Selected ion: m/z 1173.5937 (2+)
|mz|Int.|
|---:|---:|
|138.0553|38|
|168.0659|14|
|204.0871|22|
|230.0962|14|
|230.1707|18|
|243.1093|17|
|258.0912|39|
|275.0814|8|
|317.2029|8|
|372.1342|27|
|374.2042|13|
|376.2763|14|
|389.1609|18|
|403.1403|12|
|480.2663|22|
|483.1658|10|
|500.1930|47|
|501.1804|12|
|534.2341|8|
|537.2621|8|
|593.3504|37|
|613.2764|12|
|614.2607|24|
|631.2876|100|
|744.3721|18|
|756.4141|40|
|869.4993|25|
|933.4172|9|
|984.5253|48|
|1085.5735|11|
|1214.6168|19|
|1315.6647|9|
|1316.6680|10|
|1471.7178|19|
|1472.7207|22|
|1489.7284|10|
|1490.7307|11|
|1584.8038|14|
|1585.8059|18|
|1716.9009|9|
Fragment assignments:
374.20	y3 +NQI
534.23	y4 +C[Carbamidomethyl]
631.29	y5 +P
744.37	y6 +L
317.20	b1 +[TMT6plex]-S
480.27	b2 +Y
593.35	b3 +I
756.41	b4 +Y
869.50	b5 +L
984.53	b6 +D
1085.57	b7 +T
1214.62	b8 +E
1315.66	b9 +T
1489.73	b11 +SS
614.26	y5-NH3
1471.72	b11-H2O
1584.80	b12-H2O
230.10	PC[Carbamidomethyl]-CO internal
243.11	NQ internal
258.09	PC[Carbamidomethyl] internal
275.08	C[Carbamidomethyl]N internal
372.13	PC[Carbamidomethyl]N internal
403.14	C[Carbamidomethyl]NQ internal
500.19	PC[Carbamidomethyl]NQ internal
230.17	intact tag
1316.67	b9 isotope
1472.72	b11-H2O isotope
1490.73	b11 isotope
1585.81	b12-H2O isotope
Ranking:
* [TMT6plex]-SYIYLDTETSSILPC[Carbamidomethyl]NQI | 99%
Mass error: +2.8 ppm
Matched intensity: 80%
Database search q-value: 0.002

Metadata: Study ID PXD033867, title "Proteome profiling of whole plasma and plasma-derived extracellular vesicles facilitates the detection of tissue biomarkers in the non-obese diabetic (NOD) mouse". The biological source of the sample is Mus musculus. Plasma from pre-diabetic NOD mice (a type 1 diabetes model) was profiled as whole depleted plasma and as plasma-derived extracellular vesicle fractions. The aim was to test whether parallel analysis increases proteome depth and helps find tissue-enriched proteins. Recorded for this sample: strain: NOD; fraction: HiRIEF fraction 02. Proteins were proteolysed with trypsin. Fragment spectra were generated by HCD and measured on Q Exactive HF.